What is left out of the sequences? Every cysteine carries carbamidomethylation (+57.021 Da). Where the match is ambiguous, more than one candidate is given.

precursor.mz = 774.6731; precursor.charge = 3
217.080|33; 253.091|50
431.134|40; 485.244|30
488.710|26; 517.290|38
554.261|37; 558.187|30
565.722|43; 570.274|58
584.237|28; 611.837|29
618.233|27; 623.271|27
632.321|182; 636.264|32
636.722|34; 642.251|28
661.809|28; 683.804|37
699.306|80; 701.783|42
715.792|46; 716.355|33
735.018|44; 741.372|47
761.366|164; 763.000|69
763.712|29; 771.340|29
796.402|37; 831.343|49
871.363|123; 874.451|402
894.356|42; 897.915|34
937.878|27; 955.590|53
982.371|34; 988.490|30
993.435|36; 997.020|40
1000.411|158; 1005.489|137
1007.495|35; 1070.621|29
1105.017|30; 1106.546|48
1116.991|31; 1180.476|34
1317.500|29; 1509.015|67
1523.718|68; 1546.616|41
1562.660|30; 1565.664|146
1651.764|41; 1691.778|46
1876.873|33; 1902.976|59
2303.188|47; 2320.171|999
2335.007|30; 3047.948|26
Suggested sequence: DHFGLEGDEESTMLEDSVSPK (confidence 99%)
Modified residues: none
Monoisotopic mass: 2321.0005 Da
Explained intensity: 37%
Protein: Talin-1 (Tln1, P26039)
Location: 407-427
Protein's organism: Mus musculus
Peak labels:
217.080|33 ?; 253.091|50 b(2)
431.134|40 ?; 485.244|30 ?
488.710|26 ?; 517.290|38 y(5)
554.261|37 ?; 558.187|30 ?
565.722|43 ?; 570.274|58 b(5)
584.237|28 ?; 611.837|29 ?
618.233|27 ?; 623.271|27 ?
632.321|182 y(6); 636.264|32 ?
636.722|34 ?; 642.251|28 ?
661.809|28 y(12)²⁺; 683.804|37 ?
699.306|80 b(6); 701.783|42 ?
715.792|46 b(13)-H2O²⁺; 716.355|33 ?
735.018|44 ?; 741.372|47 ?
761.366|164 y(7); 763.000|69 ?
763.712|29 ?; 771.340|29 ?
796.402|37 ?; 831.343|49 ?
871.363|123 b(8); 874.451|402 y(8)
894.356|42 b(16)-H2O²⁺; 897.915|34 ?
937.878|27 b(17)-H2O²⁺; 955.590|53 ?
982.371|34 b(9)-H2O; 988.490|30 ?
993.435|36 ?; 997.020|40 ?
1000.411|158 b(9); 1005.489|137 y(9)
1007.495|35 ?; 1070.621|29 ?
1105.017|30 ?; 1106.546|48 y(10)
1116.991|31 ?; 1180.476|34 ?
1317.500|29 b(12); 1509.015|67 ?
1523.718|68 ?; 1546.616|41 ?
1562.660|30 ?; 1565.664|146 ?
1651.764|41 ?; 1691.778|46 ?
1876.873|33 ?; 1902.976|59 ?
2303.188|47 ?; 2320.171|999 ?
2335.007|30 ?; 3047.948|26 ?

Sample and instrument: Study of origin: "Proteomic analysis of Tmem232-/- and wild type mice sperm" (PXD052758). The sample was sourced from Mus musculus. Recorded for this sample: material: sperm from caudal epididymis; time: 8 weeks old; multiplexed genotypes: Tmem232 knockout and wild type. For digestion, trypsin was used. Source instrument: timsTOF Pro. The peak lists were processed by MaxQuant, which moves fragments of known charge to their 1+ m/z.